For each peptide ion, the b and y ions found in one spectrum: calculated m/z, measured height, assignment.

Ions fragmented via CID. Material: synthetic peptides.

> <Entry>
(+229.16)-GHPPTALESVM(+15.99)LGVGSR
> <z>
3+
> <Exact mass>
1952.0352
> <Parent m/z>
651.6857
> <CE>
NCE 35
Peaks
261.16=0.02 [b3 2+]
262.15=0.02 [y2]
287.19=0.06 [b1]
319.17=0.17 [y3]
360.21=0.08 [b5 2+]
368.19=0.04 [y7 2+]
395.72=0.46 [b6 2+]
417.73=0.01 [y8 2+]
418.24=0.12 [y4]
424.25=0.86 [b2]
452.27=0.43 [b7 2+]
475.26=0.47 [y5]
516.79=0.84 [b8 2+]
521.30=0.02 [b3]
525.77=0.03 [y10 2+]
560.30=0.34 [b9 2+]
582.31=0.04 [y11 2+]
588.35=0.30 [y6]
609.84=0.23 [b10 2+]
617.83=0.02 [y12 2+]
618.36=0.07 [b4]
683.36=0.35 [b11 2+]
716.88=0.05 [y14 2+]
719.40=0.04 [b5]
735.38=0.36 [y7]
739.90=0.49 [b12 2+]
765.40=1.00 [y15 2+]
768.41=0.35 [b13 2+]
790.44=0.06 [b6]
817.94=0.30 [b14 2+]
834.45=0.17 [y8]
846.45=0.14 [b15 2+]
889.97=0.07 [b16 2+]
903.52=0.05 [b7]
921.48=0.39 [y9]
1032.57=0.06 [b8]
1050.52=0.21 [y10]
1119.60=0.01 [b9]
1163.61=0.06 [y11]
1218.67=0.02 [b10]
1234.65=0.03 [y12]

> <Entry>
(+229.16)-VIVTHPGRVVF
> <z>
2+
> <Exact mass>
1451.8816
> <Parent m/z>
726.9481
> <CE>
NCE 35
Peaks
329.24=0.20 [b1]
390.25=0.01 [b5 2+]
442.32=0.21 [b2]
467.29=0.02 [b7 2+]
520.32=0.02 [y4]
541.39=0.22 [b3]
545.34=0.27 [b8 2+]
562.83=0.03 [y10 2+]
577.35=0.03 [y5]
594.87=0.36 [b9 2+]
642.44=0.20 [b4]
644.41=1.00 [b10 2+]
674.40=0.35 [y6]
779.50=0.18 [b5]
811.46=0.15 [y7]
912.51=0.26 [y8]
933.57=0.01 [b7]
1011.57=0.27 [y9]
1124.66=0.31 [y10]

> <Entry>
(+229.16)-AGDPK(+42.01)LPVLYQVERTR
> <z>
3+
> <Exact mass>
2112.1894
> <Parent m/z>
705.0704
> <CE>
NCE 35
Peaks
216.64=0.03 [y3 2+]
276.17=0.02 [y2]
301.21=0.04 [b1]
358.23=0.04 [b2]
370.71=0.03 [b5 2+]
427.25=0.03 [b6 2+]
432.27=0.04 [y3]
473.26=0.98 [b3]
475.78=0.06 [b7 2+]
476.25=0.03 [y7 2+]
525.31=0.01 [b8 2+]
532.80=0.02 [y8 2+]
561.31=0.01 [y4]
582.33=0.01 [y9 2+]
630.86=0.11 [y10 2+]
660.38=0.02 [y5]
687.40=0.05 [y11 2+]
740.41=0.15 [b5]
772.45=0.03 [y12 2+]
776.95=0.01 [b12 2+]
788.44=0.01 [y6]
820.98=1.00 [y13 2+]
853.50=0.20 [b6]
907.00=0.03 [y15 2+]
919.52=0.04 [b14 2+]
951.50=0.03 [y7]
970.05=0.08 [b15 2+]
1049.62=0.04 [b8]
1064.58=0.02 [y8]
1162.70=0.01 [b9]
1163.65=0.02 [y9]
1260.71=0.03 [y10]